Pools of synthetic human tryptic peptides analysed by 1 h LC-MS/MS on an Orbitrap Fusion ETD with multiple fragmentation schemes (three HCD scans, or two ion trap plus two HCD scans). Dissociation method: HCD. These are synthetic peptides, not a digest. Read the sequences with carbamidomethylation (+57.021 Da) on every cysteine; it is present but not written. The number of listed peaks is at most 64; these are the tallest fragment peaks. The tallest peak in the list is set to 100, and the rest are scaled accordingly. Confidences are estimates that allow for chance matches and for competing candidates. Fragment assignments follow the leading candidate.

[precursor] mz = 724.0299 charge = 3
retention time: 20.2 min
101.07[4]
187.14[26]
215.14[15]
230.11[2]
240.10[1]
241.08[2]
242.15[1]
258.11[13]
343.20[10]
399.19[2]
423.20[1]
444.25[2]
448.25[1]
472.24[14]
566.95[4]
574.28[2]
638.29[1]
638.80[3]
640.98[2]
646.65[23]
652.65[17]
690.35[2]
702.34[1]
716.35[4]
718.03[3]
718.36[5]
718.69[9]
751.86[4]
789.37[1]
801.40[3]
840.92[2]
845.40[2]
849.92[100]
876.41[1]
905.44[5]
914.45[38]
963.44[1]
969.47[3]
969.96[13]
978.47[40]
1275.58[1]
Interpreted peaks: y17^2+ at 849.92; y19^2+ at 978.47; y18^2+ at 914.45; a2 at 187.14; y19^3+ at 652.65; b2 at 215.14; b4 at 472.24; int(QE) at 258.11; y19-NH3^2+ at 969.96; b3 at 343.20; parent-NH3^3+ isotope at 718.69; parent-NH3^3+ at 718.36; y18-H2O^2+ at 905.44; y15^2+ at 751.86; y14^2+ at 716.35; immonium Q at 101.07; parent-H2O^3+ at 718.03; y19-H2O^2+ at 969.47; y16^2+ at 801.40; int(QT) at 230.11; b17-NH3^2+ at 840.92; a4 at 444.25; y5 at 574.28; y20^3+ at 690.35; y6 at 702.34; y13^2+ at 638.29; int(LQ) at 242.15; y8 at 876.41; y7 at 789.37; y9 at 963.44; int(QE-H2O) at 240.10; b8^2+ at 448.25; y13 at 1275.58
Putative peptide: TLQEPVARPSGASSSQTPNDK
Posterior probability: 99%
Mods: none
Molecular formula: C89H148N28O35
Theoretical neutral mass: 2169.0662 Da
Explained intensity: 90%
Order taken from the database: P9-A12, T17-K21